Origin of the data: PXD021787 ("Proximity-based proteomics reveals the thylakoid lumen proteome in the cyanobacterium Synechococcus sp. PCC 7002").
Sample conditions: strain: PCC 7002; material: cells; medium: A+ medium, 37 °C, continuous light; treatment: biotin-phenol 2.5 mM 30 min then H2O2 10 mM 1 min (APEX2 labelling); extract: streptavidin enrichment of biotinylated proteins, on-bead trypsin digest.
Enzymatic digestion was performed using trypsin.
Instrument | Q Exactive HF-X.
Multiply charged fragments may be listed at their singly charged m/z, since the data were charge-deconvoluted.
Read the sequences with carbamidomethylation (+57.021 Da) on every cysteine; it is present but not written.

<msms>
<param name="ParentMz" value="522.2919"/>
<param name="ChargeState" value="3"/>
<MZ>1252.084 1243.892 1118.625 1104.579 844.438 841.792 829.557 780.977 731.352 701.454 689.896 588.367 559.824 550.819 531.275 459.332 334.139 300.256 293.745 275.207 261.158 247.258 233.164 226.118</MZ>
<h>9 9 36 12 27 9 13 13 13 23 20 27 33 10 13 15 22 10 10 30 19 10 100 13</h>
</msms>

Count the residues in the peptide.
It has 14 residues.

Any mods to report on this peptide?
No.

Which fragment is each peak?
275.21 y2 +KK | 459.33 y4 +AL | 588.37 y5 +E | 701.45 y6 +L | 829.56 y7 +K | 1118.63 y10 +SSD | 559.82 y10^2 | 689.90 y12^2 +FI | 334.14 b3 +GEF | 550.82 y10-H2O^2 | 233.16 int FI-CO | 261.16 int FI

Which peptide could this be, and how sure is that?
GEFISSDKLEALKK
Estimated probability: 0.99
Next best: none close

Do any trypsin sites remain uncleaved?
The sequence shows 2: after K8 and K13.

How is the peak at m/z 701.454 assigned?
The ion y6 accounts for m/z 701.454: the last 6 residues (LEALKK), charge 1+.